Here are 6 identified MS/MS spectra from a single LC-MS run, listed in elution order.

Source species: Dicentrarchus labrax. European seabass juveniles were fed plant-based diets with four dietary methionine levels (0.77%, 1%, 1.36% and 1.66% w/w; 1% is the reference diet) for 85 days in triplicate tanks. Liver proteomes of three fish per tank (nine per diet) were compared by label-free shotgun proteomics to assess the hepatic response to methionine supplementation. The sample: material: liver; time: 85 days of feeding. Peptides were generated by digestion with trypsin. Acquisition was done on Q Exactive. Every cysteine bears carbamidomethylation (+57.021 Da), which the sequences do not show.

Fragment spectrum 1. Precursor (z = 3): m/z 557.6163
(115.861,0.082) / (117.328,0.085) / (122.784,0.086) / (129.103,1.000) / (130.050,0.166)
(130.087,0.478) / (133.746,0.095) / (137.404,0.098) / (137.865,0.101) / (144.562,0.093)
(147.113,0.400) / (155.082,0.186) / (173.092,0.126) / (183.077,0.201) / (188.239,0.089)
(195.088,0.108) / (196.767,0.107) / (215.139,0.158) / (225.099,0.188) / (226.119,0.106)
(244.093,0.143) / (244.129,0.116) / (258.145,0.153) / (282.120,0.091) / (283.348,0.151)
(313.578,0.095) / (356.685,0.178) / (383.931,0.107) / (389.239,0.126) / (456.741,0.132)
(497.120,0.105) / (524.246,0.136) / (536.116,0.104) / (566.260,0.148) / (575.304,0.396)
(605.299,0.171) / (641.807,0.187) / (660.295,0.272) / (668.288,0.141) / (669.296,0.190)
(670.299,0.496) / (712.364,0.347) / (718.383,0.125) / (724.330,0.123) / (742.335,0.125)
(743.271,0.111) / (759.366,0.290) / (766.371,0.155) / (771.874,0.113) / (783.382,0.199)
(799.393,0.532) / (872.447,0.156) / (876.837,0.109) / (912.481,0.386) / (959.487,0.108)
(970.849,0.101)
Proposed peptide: KDQNSSVLSHGELEK
Probability correct: 99%
Precursor neutral mass: 1669.827 Da
Assigned peaks: 129.103 (y1-H2O); 130.087 (y1-NH3); 147.113 (y1); 195.088 (internal HG); 225.099 (internal SH); 226.119 (b2-H2O); 244.093 (internal DQ); 244.129 (b2); 258.145 (y2-H2O); 282.120 (internal SHG); 356.685 (y6(2+)); 389.239 (y3); 456.741 (y8(2+)); 575.304 (y5); 641.807 (b12(2+)); 660.295 (b6); 712.364 (y6); 742.335 (b7-NH3); 759.366 (b7); 771.874 (y14(2+)); 799.393 (y7); 872.447 (b8); 912.481 (y8); 959.487 (b9)

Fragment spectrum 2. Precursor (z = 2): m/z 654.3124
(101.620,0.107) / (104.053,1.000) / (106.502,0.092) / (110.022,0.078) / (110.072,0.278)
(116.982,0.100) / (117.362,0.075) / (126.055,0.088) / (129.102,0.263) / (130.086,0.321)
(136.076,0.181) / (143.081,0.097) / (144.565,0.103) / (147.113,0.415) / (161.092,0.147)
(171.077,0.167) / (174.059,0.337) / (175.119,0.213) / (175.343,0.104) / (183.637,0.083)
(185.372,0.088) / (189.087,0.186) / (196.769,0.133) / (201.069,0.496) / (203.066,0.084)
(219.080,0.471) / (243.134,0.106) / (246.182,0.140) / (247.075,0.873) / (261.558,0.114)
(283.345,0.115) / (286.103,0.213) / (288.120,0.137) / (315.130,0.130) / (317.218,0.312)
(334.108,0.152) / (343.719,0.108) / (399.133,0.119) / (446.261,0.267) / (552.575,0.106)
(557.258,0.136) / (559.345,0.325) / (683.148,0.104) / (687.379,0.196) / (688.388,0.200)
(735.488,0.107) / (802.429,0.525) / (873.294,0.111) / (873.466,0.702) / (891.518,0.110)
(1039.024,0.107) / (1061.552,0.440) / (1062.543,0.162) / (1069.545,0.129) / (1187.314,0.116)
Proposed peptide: MDSTANEIEAVK
Probability correct: 99%
Precursor neutral mass: 1306.610 Da
Assigned peaks: 104.053 (immonium M); 129.102 (y1-H2O); 130.086 (y1-NH3); 147.113 (y1); 161.092 (internal ST-CO); 171.077 (internal ST-H2O); 189.087 (internal ST); 203.066 (internal DS); 219.080 (a2); 243.134 (internal EI); 246.182 (y2); 247.075 (b2); 315.130 (internal ANE); 317.218 (y3); 334.108 (b3); 446.261 (y4); 559.345 (y5); 688.388 (y6); 802.429 (y7); 873.466 (y8); 1061.552 (y10)

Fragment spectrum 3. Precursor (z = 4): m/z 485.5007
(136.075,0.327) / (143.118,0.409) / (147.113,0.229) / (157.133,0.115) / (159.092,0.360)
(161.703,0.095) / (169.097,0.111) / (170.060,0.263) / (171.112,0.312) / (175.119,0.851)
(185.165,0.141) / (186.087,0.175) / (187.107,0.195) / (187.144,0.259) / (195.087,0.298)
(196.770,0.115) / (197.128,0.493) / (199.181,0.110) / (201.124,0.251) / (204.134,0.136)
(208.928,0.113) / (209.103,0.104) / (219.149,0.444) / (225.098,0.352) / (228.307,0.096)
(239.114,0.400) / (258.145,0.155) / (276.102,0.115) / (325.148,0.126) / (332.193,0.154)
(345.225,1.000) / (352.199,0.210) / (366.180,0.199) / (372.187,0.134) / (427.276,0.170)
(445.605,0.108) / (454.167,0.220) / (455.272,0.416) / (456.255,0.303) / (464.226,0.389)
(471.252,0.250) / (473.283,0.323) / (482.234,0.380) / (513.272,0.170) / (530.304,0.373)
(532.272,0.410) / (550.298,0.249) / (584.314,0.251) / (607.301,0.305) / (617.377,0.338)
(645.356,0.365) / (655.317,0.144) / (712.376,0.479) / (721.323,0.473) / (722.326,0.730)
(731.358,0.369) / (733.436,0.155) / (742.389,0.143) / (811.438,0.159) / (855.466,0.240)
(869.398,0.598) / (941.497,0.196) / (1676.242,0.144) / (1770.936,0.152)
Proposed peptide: HSASVIFLHGSGDTGQGLR
Probability correct: 90%
Precursor neutral mass: 1937.974 Da
Assigned peaks: 175.119 (y1); 225.098 (b2); 258.145 (internal ASV); 345.225 (y3); 455.272 (y4-H2O); 456.255 (y4-NH3); 464.226 (b5-H2O); 473.283 (y4); 482.234 (b5); 513.272 (y5-NH3); 530.304 (y5); 742.389 (b7); 855.466 (b8)

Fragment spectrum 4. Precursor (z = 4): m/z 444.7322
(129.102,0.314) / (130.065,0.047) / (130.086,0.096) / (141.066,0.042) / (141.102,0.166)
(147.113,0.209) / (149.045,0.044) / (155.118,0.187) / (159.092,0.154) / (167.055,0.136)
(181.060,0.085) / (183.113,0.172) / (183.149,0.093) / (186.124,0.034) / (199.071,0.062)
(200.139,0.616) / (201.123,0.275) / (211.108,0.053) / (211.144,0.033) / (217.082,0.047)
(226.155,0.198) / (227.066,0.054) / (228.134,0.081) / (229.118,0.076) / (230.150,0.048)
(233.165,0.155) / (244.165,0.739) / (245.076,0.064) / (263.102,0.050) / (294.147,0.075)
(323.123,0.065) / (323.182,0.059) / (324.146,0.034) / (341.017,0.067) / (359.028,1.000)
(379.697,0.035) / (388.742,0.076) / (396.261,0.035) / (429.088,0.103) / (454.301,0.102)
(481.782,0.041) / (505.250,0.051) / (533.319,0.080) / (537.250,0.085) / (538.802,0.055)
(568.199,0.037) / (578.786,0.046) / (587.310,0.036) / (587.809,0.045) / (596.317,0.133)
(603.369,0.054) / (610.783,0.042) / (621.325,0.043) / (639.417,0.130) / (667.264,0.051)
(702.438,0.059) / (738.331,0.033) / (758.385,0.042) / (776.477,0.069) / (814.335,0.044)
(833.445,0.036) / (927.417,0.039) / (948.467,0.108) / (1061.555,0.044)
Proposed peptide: NIEDLDNWHGKPIPK
Probability correct: 99%
Precursor neutral mass: 1774.900 Da
Assigned peaks: 129.102 (y1-H2O); 130.086 (y1-NH3); 147.113 (y1); 159.092 (immonium W); 200.139 (a2); 211.108 (b2-NH3); 226.155 (y2-H2O); 228.134 (b2); 244.165 (y2); 323.182 (internal HGK); 388.742 (y7(2+)); 396.261 (internal GKPI); 454.301 (y4); 481.782 (y8(2+)); 538.802 (y9(2+)); 587.310 (y10-H2O(2+)); 587.809 (y10-H2O(2+) M+1); 596.317 (y10(2+)); 639.417 (y6); 776.477 (y7)

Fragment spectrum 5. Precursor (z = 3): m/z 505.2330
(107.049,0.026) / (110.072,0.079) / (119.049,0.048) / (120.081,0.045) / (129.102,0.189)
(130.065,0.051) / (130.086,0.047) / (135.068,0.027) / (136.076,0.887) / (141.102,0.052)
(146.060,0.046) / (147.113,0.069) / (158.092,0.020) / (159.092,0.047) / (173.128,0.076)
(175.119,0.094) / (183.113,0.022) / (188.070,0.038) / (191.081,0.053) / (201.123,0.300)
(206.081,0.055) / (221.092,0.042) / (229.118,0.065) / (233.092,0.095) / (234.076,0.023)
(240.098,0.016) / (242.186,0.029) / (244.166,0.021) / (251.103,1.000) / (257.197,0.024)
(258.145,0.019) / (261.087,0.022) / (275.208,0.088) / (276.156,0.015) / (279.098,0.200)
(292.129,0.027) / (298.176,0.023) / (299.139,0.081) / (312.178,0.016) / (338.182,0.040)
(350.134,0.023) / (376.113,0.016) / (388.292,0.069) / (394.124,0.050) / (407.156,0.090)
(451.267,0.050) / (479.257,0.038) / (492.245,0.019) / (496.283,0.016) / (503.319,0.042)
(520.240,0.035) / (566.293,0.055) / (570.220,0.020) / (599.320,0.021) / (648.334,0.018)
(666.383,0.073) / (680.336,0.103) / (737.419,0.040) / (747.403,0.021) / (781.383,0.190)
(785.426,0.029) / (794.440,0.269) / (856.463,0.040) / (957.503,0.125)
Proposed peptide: DYDYYGAYDIKK
Probability correct: 99%
Precursor neutral mass: 1512.677 Da
Assigned peaks: 129.102 (y1-H2O); 130.086 (y1-NH3); 136.076 (immonium Y); 147.113 (y1); 201.123 (internal DI-CO); 221.092 (internal YG); 229.118 (internal DI); 242.186 (internal IK); 251.103 (a2); 257.197 (y2-H2O); 261.087 (b2-H2O); 275.208 (y2); 279.098 (b2); 292.129 (internal YGA); 350.134 (internal AYD); 376.113 (b3-H2O); 388.292 (y3); 394.124 (b3); 407.156 (internal GAYD); 479.257 (y8(2+)); 503.319 (y4); 666.383 (y5); 737.419 (y6); 794.440 (y7); 957.503 (y8)

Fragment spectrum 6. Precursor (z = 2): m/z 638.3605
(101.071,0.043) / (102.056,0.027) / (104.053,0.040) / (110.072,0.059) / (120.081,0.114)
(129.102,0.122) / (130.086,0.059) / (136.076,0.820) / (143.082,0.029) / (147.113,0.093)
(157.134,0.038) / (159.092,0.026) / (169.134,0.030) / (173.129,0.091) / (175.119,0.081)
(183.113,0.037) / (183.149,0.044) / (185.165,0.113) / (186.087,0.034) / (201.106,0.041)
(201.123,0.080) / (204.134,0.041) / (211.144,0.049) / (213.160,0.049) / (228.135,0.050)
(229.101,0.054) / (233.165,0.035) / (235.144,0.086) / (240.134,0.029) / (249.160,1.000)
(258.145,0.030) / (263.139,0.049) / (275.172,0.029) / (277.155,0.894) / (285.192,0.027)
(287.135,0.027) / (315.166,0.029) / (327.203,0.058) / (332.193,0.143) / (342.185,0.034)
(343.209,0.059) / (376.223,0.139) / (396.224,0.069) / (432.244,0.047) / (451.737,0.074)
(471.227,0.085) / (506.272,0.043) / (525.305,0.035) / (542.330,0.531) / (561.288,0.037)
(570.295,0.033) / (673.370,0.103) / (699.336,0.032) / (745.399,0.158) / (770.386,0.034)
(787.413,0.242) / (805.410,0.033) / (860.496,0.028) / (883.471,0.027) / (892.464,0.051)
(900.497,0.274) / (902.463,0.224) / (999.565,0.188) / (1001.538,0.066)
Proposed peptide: IYVLNMPLGQK
Probability correct: 99%
Precursor neutral mass: 1274.706 Da
Assigned peaks: 101.071 (immonium Q); 104.053 (immonium M); 129.102 (y1-H2O); 130.086 (y1-NH3); 136.076 (immonium Y); 147.113 (y1); 183.149 (internal PL-CO); 185.165 (internal VL-CO); 186.087 (internal GQ); 201.106 (internal MP-CO); 211.144 (internal PL); 213.160 (internal VL); 228.135 (internal LN); 229.101 (internal MP); 235.144 (internal YV-CO); 249.160 (a2); 258.145 (y2-NH3); 263.139 (internal YV); 275.172 (y2); 277.155 (b2); 315.166 (y3-NH3); 327.203 (internal VLN); 332.193 (y3); 342.185 (internal MPL); 376.223 (b3); 396.224 (internal PLGQ); 525.305 (y5-NH3); 542.330 (y5); 673.370 (y6); 770.386 (y7-NH3); 787.413 (y7); 883.471 (y8-NH3); 900.497 (y8); 999.565 (y9)